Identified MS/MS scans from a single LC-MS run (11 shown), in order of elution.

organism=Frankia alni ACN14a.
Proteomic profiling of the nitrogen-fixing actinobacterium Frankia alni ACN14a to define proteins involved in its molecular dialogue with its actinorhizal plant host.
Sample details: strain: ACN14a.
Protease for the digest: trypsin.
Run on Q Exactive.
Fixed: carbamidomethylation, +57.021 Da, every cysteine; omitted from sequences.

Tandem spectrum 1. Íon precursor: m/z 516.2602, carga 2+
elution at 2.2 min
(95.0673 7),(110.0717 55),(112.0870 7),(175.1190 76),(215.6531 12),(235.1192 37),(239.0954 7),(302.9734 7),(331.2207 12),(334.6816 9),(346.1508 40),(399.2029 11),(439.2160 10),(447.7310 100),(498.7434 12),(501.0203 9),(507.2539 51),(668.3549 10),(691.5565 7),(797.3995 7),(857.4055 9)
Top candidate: HPEHAERR
Confidence: 0.99
Elemental formula: C42H66N18O13; Bond coverage: 5 of 7; Protein: DUF5926 domain-containing protein (FRAAL6720, Q0RB45); Protein's organism: Frankia alni; Observed mass: 1030.506 Da
Annotated peaks:
y7++ 447.73
y1 175.12
Imm-H 110.07
precursor-H2O++ 507.25
b3-H2O 346.15
b2 235.12
y2 331.22
y6++ 399.20
y7-NH3++ 439.22
y5 668.35
y5++ 334.68
b7 857.41
Imm-R-NH3 112.09
y6 797.40

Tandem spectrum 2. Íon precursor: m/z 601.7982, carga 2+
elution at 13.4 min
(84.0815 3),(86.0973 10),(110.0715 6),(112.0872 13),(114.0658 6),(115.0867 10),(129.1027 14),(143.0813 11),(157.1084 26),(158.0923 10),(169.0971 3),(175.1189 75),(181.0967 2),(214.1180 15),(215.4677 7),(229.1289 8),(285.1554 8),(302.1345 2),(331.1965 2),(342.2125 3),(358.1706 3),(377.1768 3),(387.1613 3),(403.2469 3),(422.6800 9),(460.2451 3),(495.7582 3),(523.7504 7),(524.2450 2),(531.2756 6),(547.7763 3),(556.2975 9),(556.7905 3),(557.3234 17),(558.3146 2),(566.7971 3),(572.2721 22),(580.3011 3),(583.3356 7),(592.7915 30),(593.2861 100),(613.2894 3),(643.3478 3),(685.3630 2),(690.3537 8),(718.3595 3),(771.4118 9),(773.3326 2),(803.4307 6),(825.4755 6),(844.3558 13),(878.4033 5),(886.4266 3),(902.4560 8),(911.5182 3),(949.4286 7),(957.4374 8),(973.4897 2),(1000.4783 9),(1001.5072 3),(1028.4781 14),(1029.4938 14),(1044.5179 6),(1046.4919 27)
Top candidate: RPACGACALAR
Confidence: 0.99
Elemental formula: C47H83N19O14S2; Bond coverage: 9 of 10; Protein: Endonuclease III (nth, Q0RBK3); Protein's organism: Frankia alni; Observed mass: 1201.582 Da
Annotated peaks:
precursor-NH3++ 593.29
y1 175.12
precursor-H2O++ 592.79
y10 1046.49
y1-H2O 157.11
b10 1028.48
Imm-R-NH3 112.09
b8 844.36
Imm-L/I 86.10
y1-NH3 158.09
a10 1000.48
b8++ 422.68
y2-NH3 229.13
b9 957.44
y10++ 523.75
y9 949.43
y8 878.40
b7++ 387.16
internal PA 169.10
y7 718.36
b6 613.29
y3-NH3 342.21
b5-H2O 524.25
b7 773.33

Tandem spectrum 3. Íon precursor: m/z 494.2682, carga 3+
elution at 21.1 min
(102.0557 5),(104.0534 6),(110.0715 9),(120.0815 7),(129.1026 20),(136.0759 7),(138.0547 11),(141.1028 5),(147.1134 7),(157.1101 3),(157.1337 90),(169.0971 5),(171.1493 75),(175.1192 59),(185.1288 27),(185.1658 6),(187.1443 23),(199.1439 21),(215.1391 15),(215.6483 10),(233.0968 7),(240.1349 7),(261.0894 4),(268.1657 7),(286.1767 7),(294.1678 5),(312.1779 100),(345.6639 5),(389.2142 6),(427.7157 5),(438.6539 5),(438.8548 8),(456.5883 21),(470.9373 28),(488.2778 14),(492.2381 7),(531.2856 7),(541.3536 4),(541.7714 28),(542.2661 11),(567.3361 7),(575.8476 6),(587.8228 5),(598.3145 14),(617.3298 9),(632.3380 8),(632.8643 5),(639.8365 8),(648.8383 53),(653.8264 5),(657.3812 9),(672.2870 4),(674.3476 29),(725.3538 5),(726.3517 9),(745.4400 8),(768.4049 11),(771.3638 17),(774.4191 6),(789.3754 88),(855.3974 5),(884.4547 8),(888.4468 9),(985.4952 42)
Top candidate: AITLVESSRPDHR
Confidence: 0.99
Elemental formula: C62H105N21O21; Bond coverage: 7 of 12; Protein: ATPase/kinase associated with arginine transport (argK, Q0RFZ9); Protein's organism: Frankia alni; Observed mass: 1479.783 Da
Annotated peaks:
y2 312.18
a2 157.13
y1 175.12
y11++ 648.84
y9++ 541.77
b2 185.13
y10++ 598.31
Imm-H 110.07
y11-H2O++ 639.84
y8++ 492.24
b3 286.18
b3-H2O 268.17
Imm-E 102.06
y2-H2O 294.17
y7++ 427.72
y1-H2O 157.11

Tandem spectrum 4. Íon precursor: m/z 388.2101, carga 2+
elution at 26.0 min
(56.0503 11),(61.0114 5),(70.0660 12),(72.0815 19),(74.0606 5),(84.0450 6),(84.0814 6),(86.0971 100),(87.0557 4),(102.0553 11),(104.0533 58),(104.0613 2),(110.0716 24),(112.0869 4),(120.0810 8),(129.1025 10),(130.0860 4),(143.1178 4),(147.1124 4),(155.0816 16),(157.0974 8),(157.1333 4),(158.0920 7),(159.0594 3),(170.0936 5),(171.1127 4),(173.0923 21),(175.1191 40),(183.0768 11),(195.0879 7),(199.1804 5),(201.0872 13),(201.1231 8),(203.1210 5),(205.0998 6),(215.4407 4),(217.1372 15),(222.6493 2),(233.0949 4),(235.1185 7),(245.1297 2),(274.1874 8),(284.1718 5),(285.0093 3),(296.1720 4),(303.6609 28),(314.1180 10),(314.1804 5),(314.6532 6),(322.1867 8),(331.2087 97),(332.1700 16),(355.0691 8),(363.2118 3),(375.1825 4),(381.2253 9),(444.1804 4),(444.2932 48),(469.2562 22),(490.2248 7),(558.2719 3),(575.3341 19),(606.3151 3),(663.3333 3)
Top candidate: EAMIGVR
Confidence: 0.99
Elemental formula: C32H58N10O10S; Bond coverage: 5 of 6; Protein: Transcriptional regulatory protein (FRAAL6025, Q0RD25); Protein's organism: Frankia alni; Observed mass: 774.406 Da
Annotated peaks:
Imm-L/I 86.10
y3 331.21
Imm-M 104.05
y4 444.29
y1 175.12
a2 173.09
Imm-V 72.08
y5 575.33
internal MI-CO 217.14
b2 201.09
b2-H2O 183.08
a1 102.06
b3-H2O 314.12
internal GV-CO 129.10
y2 274.19
internal GV 157.10
y1-NH3 158.09
Imm-E-H2O 84.05
y3-NH3 314.18
internal IG-CO 143.12
internal IG 171.11
Imm-R-NH3 112.09
y4++ 222.65
internal MI 245.13

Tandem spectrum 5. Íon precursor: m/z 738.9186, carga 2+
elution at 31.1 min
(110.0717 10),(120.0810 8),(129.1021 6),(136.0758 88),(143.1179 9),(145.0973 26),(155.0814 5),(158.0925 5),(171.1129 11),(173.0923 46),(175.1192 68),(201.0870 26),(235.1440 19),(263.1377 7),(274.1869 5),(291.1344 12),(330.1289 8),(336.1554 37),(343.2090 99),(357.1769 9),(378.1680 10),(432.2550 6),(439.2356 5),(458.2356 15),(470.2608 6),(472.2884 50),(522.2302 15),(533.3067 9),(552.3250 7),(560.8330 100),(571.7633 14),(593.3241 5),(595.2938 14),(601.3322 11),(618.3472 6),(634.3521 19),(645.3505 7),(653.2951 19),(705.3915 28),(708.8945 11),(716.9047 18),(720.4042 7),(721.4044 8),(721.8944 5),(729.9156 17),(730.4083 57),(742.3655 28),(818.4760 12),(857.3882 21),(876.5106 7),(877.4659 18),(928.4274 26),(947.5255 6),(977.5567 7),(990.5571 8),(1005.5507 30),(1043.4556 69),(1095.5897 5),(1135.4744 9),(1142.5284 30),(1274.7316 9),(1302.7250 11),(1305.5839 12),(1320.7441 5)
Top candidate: AVADLLHREPTVR
Confidence: 0.99
Elemental formula: C64H109N21O19; Bond coverage: 9 of 12; Protein: ATP synthase subunit delta (atpH, Q0RDB1); Protein's organism: Frankia alni; Observed mass: 1475.823 Da
Annotated peaks:
y9++ 560.83
y1 175.12
precursor-NH3++ 730.41
y4 472.29
b9 1005.55
y7-NH3 877.47
precursor-H2O++ 729.92
y5 601.33
b2 171.11
b12 1302.73
Imm-H 110.07
b4 357.18
a12 1274.73
a2 143.12
y8-NH3 990.56
y11-NH3++ 645.35
y9-NH3++ 552.33
b7 720.40
a9 977.56
b8 876.51
b5 470.26
y10++ 618.35
y1-NH3 158.09
y7-NH3++ 439.24
y2 274.19
b11-H2O++ 593.32
Likely interfering peptide: TAYVDADFHDPAR (2+), giving b2 173.09, b3 336.16, y3 343.21, y4 458.24, y5 595.29, y6 742.37, y7 857.39, y8 928.43, y9 1043.46, b10 1135.47, y10 1142.53, y11 1305.58

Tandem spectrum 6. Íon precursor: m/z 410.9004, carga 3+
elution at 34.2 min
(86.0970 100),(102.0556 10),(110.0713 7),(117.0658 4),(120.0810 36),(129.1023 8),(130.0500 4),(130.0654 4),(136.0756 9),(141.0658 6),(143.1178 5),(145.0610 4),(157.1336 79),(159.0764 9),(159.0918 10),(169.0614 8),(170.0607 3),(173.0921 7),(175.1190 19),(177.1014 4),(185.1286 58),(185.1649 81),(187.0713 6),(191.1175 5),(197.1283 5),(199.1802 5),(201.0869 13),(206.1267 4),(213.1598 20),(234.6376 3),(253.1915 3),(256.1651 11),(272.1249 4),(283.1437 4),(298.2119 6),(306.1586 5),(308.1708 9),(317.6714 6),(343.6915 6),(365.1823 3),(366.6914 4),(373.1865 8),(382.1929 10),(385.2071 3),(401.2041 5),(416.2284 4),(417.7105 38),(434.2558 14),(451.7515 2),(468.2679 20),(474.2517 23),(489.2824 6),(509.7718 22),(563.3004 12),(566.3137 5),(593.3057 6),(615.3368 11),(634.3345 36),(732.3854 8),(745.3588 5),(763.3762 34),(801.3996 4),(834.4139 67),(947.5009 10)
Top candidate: VLALAEAEKMR
Confidence: 0.99
Elemental formula: C53H95N15O16S; Bond coverage: 10 of 10; Protein: Membrane protein (Partial) putative signaling pathway G-protein coupled receptor protein (FRAAL0521, Q0RTA5); Protein's organism: Frankia alni; Observed mass: 1229.679 Da
Annotated peaks:
Imm-L/I 86.10
a2 185.16
internal LA-CO 157.13
y7 834.41
internal LA 185.13
y7++ 417.71
y5 634.33
y6 763.38
y8++ 474.25
y9++ 509.77
b2 213.16
y1 175.12
y3 434.26
internal AE 201.09
y4 563.30
internal ALA 256.17
Imm-E 102.06
y6++ 382.19
y8 947.50
y6-H2O++ 373.19
internal AE-CO 173.09
y5++ 317.67
internal LAL 298.21
y10++ 566.31
y2 306.16
internal AEA 272.12
internal ALAE 385.21

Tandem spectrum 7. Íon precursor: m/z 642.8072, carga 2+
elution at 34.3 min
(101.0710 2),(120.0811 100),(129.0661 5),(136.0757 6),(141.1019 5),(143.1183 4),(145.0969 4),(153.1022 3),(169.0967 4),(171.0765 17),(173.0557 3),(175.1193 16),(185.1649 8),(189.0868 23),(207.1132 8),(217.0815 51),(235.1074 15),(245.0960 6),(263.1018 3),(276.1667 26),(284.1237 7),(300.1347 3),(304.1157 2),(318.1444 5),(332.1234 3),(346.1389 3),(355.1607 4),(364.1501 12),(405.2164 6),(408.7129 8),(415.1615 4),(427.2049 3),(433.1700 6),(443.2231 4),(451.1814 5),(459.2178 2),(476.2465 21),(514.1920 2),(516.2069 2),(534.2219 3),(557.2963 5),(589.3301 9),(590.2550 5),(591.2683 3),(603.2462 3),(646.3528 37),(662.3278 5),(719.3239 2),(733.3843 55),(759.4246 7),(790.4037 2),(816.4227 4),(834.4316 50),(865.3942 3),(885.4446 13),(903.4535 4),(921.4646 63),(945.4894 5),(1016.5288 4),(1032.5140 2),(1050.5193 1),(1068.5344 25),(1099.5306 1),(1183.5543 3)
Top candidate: TDFSTSGLAETR
Confidence: 0.99
Elemental formula: C53H85N15O22; Bond coverage: 10 of 11; Protein: Pentapeptide repeat-containing protein (FRAAL2569, Q0RMN1); Protein's organism: Frankia alni; Observed mass: 1283.600 Da
Annotated peaks:
Imm-F 120.08
y9 921.46
y7 733.38
b2 217.08
y8 834.43
y6 646.35
y2 276.17
y10 1068.53
a2 189.09
y4 476.25
y1 175.12
internal FS 235.11
b3 364.15
y5 589.33
y8-H2O++ 408.71
internal FS-CO 207.11
b4-H2O 433.17
b4 451.18
y9-H2O 903.45
y8-H2O 816.42
internal DF 263.10
y11 1183.55
b3-H2O 346.14
b5-H2O 534.22
y4-NH3 459.22
y10-H2O 1050.52

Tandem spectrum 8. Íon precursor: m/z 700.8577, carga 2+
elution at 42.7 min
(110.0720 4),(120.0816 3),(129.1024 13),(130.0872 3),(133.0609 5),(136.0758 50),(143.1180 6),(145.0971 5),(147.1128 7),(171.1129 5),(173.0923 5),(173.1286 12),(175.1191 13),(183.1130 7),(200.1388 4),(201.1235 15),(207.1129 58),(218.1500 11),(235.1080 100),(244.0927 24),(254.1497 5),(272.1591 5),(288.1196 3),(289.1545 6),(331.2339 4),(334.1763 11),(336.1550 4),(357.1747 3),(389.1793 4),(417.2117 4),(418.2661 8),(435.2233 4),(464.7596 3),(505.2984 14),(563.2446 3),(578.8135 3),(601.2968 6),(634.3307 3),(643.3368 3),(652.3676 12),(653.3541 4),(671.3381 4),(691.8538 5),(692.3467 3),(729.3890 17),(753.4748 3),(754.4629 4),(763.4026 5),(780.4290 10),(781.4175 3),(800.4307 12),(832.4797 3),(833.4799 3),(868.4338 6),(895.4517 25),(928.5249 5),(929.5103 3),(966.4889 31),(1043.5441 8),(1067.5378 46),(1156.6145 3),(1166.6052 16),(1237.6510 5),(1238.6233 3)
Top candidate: YAVTADQFSSIAK
Confidence: 0.99
Elemental formula: C63H97N15O21; Bond coverage: 12 of 12; Protein: methylmalonyl-CoA mutase (mutA, Q0RFZ7); Protein's organism: Frankia alni; Observed mass: 1399.701 Da
Annotated peaks:
b2 235.11
a2 207.11
Imm-Y 136.08
y10 1067.54
y9 966.49
y8 895.45
internal DQ 244.09
y11 1166.61
y2-NH3 201.12
y5 505.30
y1-H2O 129.10
y6 652.37
y2 218.15
b3 334.18
y7 780.43
y4 418.27
y1 147.11
internal AV-CO 143.12
internal TA 173.09
y7-NH3 763.40
internal AV 171.11
internal AVT-H2O 254.15
internal AVT 272.16
y12 1237.65
internal TA-CO 145.10
precursor-H2O++ 691.85
b4 435.22
b4-H2O 417.21
y2-H2O 200.14
y3 331.23
internal TAD 288.12
y1-NH3 130.09
Imm-F 120.08
precursor-NH3++ 692.35

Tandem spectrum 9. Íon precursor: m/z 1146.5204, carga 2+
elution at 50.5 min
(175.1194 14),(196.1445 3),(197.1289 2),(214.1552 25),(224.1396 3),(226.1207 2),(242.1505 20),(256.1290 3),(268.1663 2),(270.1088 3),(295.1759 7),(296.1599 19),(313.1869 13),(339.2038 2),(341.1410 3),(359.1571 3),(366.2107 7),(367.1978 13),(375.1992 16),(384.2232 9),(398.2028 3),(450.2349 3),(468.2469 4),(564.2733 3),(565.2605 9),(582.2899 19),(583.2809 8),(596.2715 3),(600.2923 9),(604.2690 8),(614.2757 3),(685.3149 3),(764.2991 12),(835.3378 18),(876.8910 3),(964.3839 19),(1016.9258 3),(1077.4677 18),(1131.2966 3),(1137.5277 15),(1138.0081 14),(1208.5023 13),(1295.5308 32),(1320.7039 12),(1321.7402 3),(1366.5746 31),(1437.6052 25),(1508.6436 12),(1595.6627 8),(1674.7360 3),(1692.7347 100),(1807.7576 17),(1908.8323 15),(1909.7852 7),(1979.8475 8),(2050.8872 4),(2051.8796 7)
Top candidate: QIAATDPSAAASMLEACGGDAER
Confidence: 0.99
Elemental formula: C91H150N28O37S2; Bond coverage: 18 of 22; Protein: Glucokinase (FRAAL5091, Q0RFL1); Protein's organism: Frankia alni; Observed mass: 2291.026 Da
Annotated peaks:
y17 1692.73
y12 1295.53
y13 1366.57
a2 214.16
y14 1437.61
b2 242.15
b6-H2O 582.29
b3-NH3 296.16
y9 964.38
y10 1077.47
y8 835.34
y18 1807.76
y3 375.20
y1 175.12
precursor-NH3++ 1138.01
y11 1208.50
b4-NH3 367.20
b3 313.19
y7 764.30
y15 1508.64
b4 384.22
b6 600.29
y16 1595.66
y6 604.27
y20 1979.85
y21 iso1 2051.88
b3-H2O 295.18
b4-H2O 366.21
y21 2050.89
b5-NH3 468.25
internal AATD 359.16
y17-H2O 1674.74
internal PSAAA 398.20
internal PSA 256.13
b2-H2O 224.14

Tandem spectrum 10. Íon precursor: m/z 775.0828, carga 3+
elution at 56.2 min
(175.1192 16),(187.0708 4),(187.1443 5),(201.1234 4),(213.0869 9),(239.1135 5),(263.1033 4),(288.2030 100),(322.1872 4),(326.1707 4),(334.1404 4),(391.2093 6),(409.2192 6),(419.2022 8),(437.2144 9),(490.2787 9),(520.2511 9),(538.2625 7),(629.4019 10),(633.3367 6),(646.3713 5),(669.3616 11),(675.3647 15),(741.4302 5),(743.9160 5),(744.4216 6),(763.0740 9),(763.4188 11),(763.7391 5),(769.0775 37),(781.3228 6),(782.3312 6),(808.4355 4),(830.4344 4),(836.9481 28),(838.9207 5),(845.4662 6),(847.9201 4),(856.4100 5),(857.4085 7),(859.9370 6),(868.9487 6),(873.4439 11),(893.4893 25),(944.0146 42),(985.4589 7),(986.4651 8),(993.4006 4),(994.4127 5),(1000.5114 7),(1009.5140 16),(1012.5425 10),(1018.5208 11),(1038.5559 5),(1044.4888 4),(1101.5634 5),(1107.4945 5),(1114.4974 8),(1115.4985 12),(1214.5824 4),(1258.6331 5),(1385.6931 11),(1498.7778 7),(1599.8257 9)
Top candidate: EGIHTIGELVSRSEADLLDIR
Confidence: 0.99
Elemental formula: C99H167N29O35; Bond coverage: 11 of 20; Protein: DNA-directed RNA polymerase subunit alpha (rpoA, Q0RRP3); Protein's organism: Frankia alni; Observed mass: 2322.227 Da
Annotated peaks:
y2 288.20
y17++ 944.01
precursor-H2O+++ 769.08
y15++ 836.95
y16++ 893.49
y1 175.12
b19-H2O++ 1009.51
y18+++ 675.36
b19++ 1018.52
y18++ 1012.54
y5 629.40
b4 437.21
b5-H2O 520.25
b5 538.26
b6-H2O 633.34
a4 409.22
y6 744.42
b16-H2O++ 838.92
internal HT 239.11
y13++ 743.92
b16++ 847.92
b2 187.07
y14++ 808.44

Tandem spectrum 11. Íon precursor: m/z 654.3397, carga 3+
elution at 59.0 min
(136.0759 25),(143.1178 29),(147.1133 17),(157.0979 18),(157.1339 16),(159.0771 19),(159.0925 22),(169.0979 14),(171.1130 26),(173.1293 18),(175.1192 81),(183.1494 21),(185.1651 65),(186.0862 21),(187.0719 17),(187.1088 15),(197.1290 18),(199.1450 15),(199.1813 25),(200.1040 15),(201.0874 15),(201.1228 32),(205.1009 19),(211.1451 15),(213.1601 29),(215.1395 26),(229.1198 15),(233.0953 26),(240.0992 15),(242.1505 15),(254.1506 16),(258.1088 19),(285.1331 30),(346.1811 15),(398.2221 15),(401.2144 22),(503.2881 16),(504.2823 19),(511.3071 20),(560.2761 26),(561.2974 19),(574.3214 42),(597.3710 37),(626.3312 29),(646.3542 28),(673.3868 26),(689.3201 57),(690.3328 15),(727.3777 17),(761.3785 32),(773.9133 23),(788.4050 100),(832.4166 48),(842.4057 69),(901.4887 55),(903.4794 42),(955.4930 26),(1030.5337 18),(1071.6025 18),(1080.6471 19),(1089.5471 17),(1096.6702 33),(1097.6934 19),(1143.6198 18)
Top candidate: ANLDAYAVLELVEEQQR
Confidence: 0.99
Elemental formula: C85H137N23O30; Bond coverage: 8 of 16; Protein: ATP-dependent Clp protease (FRAAL3244, Q0RKR7); Protein's organism: Frankia alni; Observed mass: 1959.997 Da
Annotated peaks:
y6 788.41
y1 175.12
y5 689.32
y7 901.49
y4 560.28
Imm-Y 136.08
b2 186.09
y9 1143.62
y8 1030.53